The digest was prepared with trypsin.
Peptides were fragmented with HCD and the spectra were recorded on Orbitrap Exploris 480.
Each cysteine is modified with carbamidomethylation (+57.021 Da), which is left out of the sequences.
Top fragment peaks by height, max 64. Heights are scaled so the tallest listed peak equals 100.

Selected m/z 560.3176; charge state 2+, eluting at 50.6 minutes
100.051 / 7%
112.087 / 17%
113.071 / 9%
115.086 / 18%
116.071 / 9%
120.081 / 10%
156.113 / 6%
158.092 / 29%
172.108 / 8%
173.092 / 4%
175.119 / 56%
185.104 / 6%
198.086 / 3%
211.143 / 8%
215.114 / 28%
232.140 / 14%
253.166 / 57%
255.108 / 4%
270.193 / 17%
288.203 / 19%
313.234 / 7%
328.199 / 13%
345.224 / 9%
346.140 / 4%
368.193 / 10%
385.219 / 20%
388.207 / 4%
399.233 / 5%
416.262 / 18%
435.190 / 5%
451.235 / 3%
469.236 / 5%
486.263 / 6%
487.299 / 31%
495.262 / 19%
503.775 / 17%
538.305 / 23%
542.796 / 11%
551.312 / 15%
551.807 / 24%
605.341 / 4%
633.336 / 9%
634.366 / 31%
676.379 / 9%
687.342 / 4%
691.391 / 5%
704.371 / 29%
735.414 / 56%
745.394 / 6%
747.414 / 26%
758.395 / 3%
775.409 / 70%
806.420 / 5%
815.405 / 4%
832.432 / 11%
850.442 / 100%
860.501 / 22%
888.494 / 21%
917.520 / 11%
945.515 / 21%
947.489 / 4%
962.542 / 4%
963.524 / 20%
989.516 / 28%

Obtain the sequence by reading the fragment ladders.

For the precursor at m/z 560.3176 in charge state 2+, the neutral mass is 1118.621 Da.

y-ion ladder, read starting at the C-terminus, from H2O plus a proton (19.018):
y1 175.119: +156.101 = R
y2 232.140: +57.021 = G
y3 345.224: +113.084 = L/I
y4 416.262: +71.038 = A
y5 487.299: +71.037 = A
y6 634.366: +147.067 = F
y7 735.414: +101.048 = T
y8 850.442: +115.028 = D
Subtract the last y ion from the whole peptide (MH+): 269.19 = a gap that could be L/I + R

b ions: N-terminus first, starting mass one proton (1.007):
b2 270.193: +269.186 = a gap that could be L/I + R
b3 385.219: +115.026 = D
b4 486.263: +101.044 = T
b5 633.336: +147.073 = F
b6 704.371: +71.035 = A
b7 775.409: +71.038 = A
b8 888.494: +113.085 = L/I
b9 945.515: +57.021 = G
The whole peptide (MH+ - H2O) lies 156.10 above the last b ion, matching R

From these steps alone: {269.186}DTFAALGR. L = Leu or Ile.

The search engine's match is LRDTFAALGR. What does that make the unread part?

269.186 = LR (calculated 269.185)
Total: 1118.620 Da calculated, 1118.621 Da from the precursor.

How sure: confident, 99%
Fragment ions:
- 112.087: imm R-NH3
- 120.081: imm F
- 158.092: y1-NH3
- 175.119: y1
- 215.114: y2-NH3
- 232.140: y2
- 253.166: b2-NH3
- 270.193: b2
- 328.199: y3-NH3
- 345.224: y3
- 368.193: b3-NH3
- 385.219: b3
- 388.207: b7++
- 399.233: y4-NH3
- 416.262: y4
- 435.190: internal DTFA
- 469.236: b4-NH3
- 486.263: b4
- 487.299: y5
- 495.262: y9-NH3++
- 503.775: y9++
- 551.312: prec-H2O++
- 551.807: prec-NH3++
- 605.341: a5
- 633.336: b5
- 634.366: y6
- 676.379: a6
- 687.342: b6-NH3
- 704.371: b6
- 735.414: y7
- 747.414: a7
- 775.409: b7
- 832.432: y8-H2O
- 850.442: y8
- 860.501: a8
- 888.494: b8
- 917.520: a9
- 945.515: b9
- 989.516: y9-NH3